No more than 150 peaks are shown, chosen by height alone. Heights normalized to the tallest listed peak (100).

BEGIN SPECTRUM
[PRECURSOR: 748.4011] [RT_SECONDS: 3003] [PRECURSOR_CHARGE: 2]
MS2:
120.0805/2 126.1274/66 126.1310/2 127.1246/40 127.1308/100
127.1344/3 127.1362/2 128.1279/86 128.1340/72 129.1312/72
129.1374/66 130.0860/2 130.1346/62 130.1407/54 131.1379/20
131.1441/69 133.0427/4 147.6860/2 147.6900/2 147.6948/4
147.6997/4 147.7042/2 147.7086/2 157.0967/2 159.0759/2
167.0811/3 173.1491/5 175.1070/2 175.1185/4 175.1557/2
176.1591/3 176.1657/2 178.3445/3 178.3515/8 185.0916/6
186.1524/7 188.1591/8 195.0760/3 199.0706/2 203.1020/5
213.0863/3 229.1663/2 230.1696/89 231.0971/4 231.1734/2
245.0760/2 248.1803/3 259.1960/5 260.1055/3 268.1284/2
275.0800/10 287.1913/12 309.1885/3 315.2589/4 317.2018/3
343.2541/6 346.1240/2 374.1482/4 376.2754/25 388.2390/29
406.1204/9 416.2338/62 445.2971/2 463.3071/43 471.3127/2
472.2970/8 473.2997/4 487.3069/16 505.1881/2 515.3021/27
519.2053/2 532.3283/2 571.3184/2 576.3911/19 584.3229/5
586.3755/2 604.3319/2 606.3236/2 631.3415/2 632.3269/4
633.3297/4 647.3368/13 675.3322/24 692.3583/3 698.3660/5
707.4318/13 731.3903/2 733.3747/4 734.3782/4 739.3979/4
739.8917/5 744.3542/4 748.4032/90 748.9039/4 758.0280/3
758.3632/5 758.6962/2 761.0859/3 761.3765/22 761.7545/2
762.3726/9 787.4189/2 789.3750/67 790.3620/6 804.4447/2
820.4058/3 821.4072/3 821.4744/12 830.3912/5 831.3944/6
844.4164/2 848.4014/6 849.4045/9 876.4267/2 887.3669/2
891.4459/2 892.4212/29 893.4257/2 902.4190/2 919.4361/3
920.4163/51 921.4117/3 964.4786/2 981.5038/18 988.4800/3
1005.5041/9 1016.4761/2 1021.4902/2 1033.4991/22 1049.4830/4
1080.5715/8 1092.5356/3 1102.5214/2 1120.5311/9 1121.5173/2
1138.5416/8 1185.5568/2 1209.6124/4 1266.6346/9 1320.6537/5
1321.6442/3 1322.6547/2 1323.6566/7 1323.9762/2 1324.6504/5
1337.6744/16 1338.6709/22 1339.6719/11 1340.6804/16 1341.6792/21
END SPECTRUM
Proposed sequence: [+229.1629]-GEVC[+57.0215]NMISK[+229.1629], firm
PTMs: a TMT 6/10/11-plex tag on the N-terminus, carbamidomethylation on C4 and a TMT 6/10/11-plex tag on K9; Molecular formula: C57[13C]8H112N14[15N]2O19S2; Calculated monoisotopic mass: 1494.7940 Da; Error: -4.3 ppm; Bonds covered: 8 of 8; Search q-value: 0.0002; Residues the ladder does not order: none
Fragment annotation: reporter = 127.1308; p++ = 748.4032; whole tag = 230.1696; reporter = 128.1279; reporter = 129.1312; reporter = 128.1340; reporter = 131.1441; b5 = 789.3750; reporter = 126.1274; reporter = 129.1374; b2 = 416.2338; reporter = 130.1346; reporter = 130.1407; b6 = 920.4163; y2 = 463.3071; reporter = 127.1246; a6 = 892.4212; a2 = 388.2390; b3 = 515.3021; y1 = 376.2754; b4 = 675.3322; b7 = 1033.4991; a5 = 761.3765; reporter = 131.1379; y3 = 576.3911; y6 = 981.5038; a3 = 487.3069; a4 = 647.3368; y4 = 707.4318; b1 = 287.1913; y5 = 821.4744; internal C[+57.0215]N = 275.0800; a7 = 1005.5041; b8 = 1120.5311; internal C[+57.0215]NM = 406.1204; y7 = 1080.5715; p-NH3++ = 739.8917; a1 = 259.1960; imm C(cam) = 133.0427; p++ iso1 = 748.9039; internal VC[+57.0215]N = 374.1482; y8 = 1209.6124; p-H2O++ = 739.3979; reporter = 127.1344; b6 iso1 = 921.4117; internal VC[+57.0215] = 260.1055; a8 = 1092.5356; b7-NH3 = 1016.4761; whole tag iso1 = 231.1734; y5-NH3 = 804.4447; y6-NH3 = 964.4786; b8-H2O = 1102.5214; y2-H2O = 445.2971; reporter = 126.1310; internal VC[+57.0215]NM = 505.1881; a6 iso1 = 893.4257; reporter = 127.1362; internal C[+57.0215]NMI = 519.2053

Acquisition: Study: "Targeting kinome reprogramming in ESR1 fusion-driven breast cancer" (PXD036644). Species listed for the study: Homo sapiens and Mus musculus. Sample conditions: material: patient-derived xenograft tumor; clinical group: ER-positive breast cancer; fraction: 04. Enzyme: trypsin. Fragmentation: HCD; instrument: LTQ Orbitrap.